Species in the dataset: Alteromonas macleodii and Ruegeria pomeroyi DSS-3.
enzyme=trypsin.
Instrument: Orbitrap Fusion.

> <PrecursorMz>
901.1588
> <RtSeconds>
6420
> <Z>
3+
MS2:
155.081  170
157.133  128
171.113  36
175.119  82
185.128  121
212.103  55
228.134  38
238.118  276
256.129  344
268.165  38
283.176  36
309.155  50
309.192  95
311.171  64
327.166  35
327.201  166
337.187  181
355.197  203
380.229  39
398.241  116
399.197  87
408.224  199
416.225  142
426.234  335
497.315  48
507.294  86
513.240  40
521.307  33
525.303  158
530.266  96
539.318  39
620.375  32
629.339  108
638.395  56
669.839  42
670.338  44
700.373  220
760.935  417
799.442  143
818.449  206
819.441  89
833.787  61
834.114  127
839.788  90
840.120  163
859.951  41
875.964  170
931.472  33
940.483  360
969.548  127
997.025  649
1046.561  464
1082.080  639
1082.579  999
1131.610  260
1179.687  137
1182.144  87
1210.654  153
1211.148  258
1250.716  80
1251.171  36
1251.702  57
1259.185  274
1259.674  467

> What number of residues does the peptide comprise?
27 residues.

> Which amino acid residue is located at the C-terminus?
Arginine [R].

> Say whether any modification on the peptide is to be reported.
No.

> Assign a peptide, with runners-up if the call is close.
IAPGTVAVLEDDNRAPLGLVAVNPGSR
ID confidence: high

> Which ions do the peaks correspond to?
175.119 -> y1+, 416.225 -> y4+, 530.266 -> y5+, 629.339 -> y6+, 700.373 -> y7+, 799.442 -> y8+, 969.548 -> y10+, 1179.687 -> y12+, 1250.716 -> y13+, 760.935 -> y15++, 818.449 -> y16++, 875.964 -> y17++, 940.483 -> y18++, 997.025 -> y19++, 1046.561 -> y20++, 1082.080 -> y21++, 1131.610 -> y22++, 1182.144 -> y23++, 1210.654 -> y24++, 1259.185 -> y25++, 839.788 -> y25+++, 185.128 -> b2+, 539.318 -> b6+, 399.197 -> y4-NH3+, 513.240 -> y5-NH3+, 931.472 -> y18-H2O++, 521.307 -> b6-H2O+, 157.133 -> a2+, 155.081 -> int PG, 171.113 -> int VA, 212.103 -> int NP, 238.118 -> int PGT-H2O, 256.129 -> int PGT, 268.165 -> int PLG, 311.171 -> int VNP, 327.166 -> int APGT, 355.197 -> int PGTV, 426.234 -> int PGTVA, 525.303 -> int PGTVAV, 840.120 -> y25+++ isotope, 1082.579 -> y21++ isotope, 1211.148 -> y24++ isotope